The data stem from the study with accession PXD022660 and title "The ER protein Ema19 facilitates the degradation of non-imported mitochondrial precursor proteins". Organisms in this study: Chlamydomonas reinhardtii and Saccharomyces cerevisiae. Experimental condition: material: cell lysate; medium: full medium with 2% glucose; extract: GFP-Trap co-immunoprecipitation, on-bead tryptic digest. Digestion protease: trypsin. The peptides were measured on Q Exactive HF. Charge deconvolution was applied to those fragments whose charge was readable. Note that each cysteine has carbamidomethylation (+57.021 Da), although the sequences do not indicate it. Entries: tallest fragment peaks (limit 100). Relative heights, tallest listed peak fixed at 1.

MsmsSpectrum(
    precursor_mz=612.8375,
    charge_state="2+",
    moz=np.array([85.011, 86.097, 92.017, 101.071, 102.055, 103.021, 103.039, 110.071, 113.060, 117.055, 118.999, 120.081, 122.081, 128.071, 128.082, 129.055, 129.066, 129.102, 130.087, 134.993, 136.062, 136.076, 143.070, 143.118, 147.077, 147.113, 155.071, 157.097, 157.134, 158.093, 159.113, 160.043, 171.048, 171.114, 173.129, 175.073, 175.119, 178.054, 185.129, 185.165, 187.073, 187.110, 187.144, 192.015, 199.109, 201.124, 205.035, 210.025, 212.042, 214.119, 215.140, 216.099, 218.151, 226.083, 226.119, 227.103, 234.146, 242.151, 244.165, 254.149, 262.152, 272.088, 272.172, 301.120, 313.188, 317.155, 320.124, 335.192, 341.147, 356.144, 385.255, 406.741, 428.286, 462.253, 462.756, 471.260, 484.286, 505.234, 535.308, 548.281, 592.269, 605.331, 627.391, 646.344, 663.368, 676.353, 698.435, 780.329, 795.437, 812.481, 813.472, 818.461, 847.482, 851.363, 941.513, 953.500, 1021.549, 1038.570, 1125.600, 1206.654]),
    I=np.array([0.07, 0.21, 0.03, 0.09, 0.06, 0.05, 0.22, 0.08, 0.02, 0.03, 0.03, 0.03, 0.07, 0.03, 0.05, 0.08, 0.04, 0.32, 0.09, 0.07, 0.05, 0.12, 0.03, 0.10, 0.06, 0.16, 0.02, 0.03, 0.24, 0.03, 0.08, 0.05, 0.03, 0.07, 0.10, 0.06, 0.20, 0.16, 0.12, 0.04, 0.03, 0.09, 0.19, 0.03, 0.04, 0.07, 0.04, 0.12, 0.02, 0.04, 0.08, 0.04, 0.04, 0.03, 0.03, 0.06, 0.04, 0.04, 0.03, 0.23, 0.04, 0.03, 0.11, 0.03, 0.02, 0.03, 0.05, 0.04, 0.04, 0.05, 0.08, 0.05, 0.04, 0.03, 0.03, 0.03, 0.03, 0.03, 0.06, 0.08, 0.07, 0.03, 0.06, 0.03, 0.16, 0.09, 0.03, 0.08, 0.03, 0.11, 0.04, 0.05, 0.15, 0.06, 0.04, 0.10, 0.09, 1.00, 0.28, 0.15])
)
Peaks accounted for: y1 +R 175.119, y2 +P 272.172, y3 +L 385.255, y5 +NK 627.391, y6 +A 698.435, y7 +N 812.481, y7^2 406.741, y8 +E 941.513, y8^2 471.260, y9 +P 1038.570, y10 +S 1125.600, b2 +VS 187.110, b9 953.500, y1-NH3 158.093, y7-NH3 795.437, y8-H2O^2 462.253, y8-NH3^2 462.756, y9-NH3 1021.549, a2 159.113, PEN internal 341.147, immonium L/I 86.097, immonium E 102.055
Proposed sequence: VSPENANKLPR
Est. probability: 99%
PTMs: none
Elemental formula: C52H89N17O17
Monoisotopic mass: 1223.6622 Da
Precursor mass error: -1.5 ppm
Bond coverage: 9 of 10
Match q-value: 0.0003
Measured neutral mass: 1223.660 Da
Order taken from the database: N7-K8